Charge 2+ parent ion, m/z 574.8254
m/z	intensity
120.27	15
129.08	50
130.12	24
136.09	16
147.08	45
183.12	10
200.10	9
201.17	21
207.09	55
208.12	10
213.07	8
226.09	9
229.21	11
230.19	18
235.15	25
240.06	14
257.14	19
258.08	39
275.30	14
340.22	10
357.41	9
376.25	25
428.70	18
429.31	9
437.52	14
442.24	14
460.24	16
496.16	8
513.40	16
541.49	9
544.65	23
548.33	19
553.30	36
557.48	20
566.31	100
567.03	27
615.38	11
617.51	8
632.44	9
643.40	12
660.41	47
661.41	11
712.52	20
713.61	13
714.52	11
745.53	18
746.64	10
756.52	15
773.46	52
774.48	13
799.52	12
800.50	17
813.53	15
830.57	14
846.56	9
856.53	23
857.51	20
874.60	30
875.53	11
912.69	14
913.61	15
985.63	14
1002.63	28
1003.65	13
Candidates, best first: {"(carb)-RLEAFLTQK": "75%", "anything else": "25%"}
Assignments: 773.46 is b6 | 129.08 is y1-H2O | 660.41 is b5 | 147.08 is y1 | 874.60 is b7 | 1002.63 is b8 | 376.25 is y3 | 856.53 is b7-H2O | 257.14 is y2-H2O or b4^2 | 513.40 is b4 | 120.27 is imm F | 275.30 is y2 | 442.24 is b3 | 774.48 is b6+i | 1003.65 is b8+i | 643.40 is b5-NH3 | 875.53 is b7+i | 661.41 is b5+i | 632.44 is a5 | 846.56 is a7 | 200.10 is b1

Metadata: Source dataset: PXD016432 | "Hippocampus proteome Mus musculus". The sample originates from Mus musculus. The protease here was trypsin. Acquired on Orbitrap Fusion ETD with HCD. Fragments were measured at unit resolution, so match them within 0.5 m/z.